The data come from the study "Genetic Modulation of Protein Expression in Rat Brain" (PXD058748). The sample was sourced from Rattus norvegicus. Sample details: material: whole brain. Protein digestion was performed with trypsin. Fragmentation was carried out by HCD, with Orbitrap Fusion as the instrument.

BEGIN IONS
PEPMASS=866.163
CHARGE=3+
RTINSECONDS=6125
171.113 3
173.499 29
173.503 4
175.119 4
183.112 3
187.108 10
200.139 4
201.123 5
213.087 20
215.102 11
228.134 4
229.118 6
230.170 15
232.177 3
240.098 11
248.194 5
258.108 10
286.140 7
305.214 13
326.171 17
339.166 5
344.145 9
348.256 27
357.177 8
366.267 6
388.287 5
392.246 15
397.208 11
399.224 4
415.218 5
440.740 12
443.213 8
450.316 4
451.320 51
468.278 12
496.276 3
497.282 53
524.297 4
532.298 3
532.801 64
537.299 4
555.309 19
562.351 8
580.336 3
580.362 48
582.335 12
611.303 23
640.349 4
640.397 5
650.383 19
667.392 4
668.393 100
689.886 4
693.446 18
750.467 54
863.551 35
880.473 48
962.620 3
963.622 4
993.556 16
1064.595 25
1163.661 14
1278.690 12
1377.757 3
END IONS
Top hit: [TMTpro]-YSIPDLAVDVEQVIGLEK[TMTpro]
Confidence: 99%
Lower-ranked matches: -
Modified residues: a TMTpro tag on the N-terminus and a TMTpro tag on K18; Molecular formula: C106[13C]14H196N22[15N]4O36; Monoisotopic mass: 2595.4657 Da; Bond coverage: 15 of 17; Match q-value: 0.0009; From protein: Rap guanine nucleotide exchange factor 2 (Rapgef2, F1M386); Organism: Rattus norvegicus; Order not shown by the fragments: P4-D5, E11-Q12
Annotation: 171.113 internal AV; 183.112 internal SI-18; 187.108 internal VD-28; 200.139 internal QV-28; 201.123 internal SI; 213.087 internal PD; 215.102 internal VD; 228.134 internal QV; 229.118 internal DL; 240.098 internal EQ-18; 258.108 internal EQ; 286.140 internal AVD; 305.214 intact tag; 326.171 internal IPD; 339.166 internal VEQ-18; 344.145 internal DVE; 357.177 internal VEQ; 397.208 internal PDLA; 399.224 internal DLAV; 443.213 internal VDVE; 451.320 y1; 468.278 b1; 496.276 internal PDLAV; 537.299 b2-18; 555.309 b2; 562.351 y2-18; 580.362 y2; 611.303 internal PDLAVD; 640.397 a3; 650.383 b3-18; 668.393 b3; 693.446 y3; 750.467 y4; 863.551 y5; 880.473 b5; 962.620 y6; 963.622 y6 iso1; 993.556 b6; 1064.595 b7; 1163.661 b8; 1278.690 b9; 1377.757 b10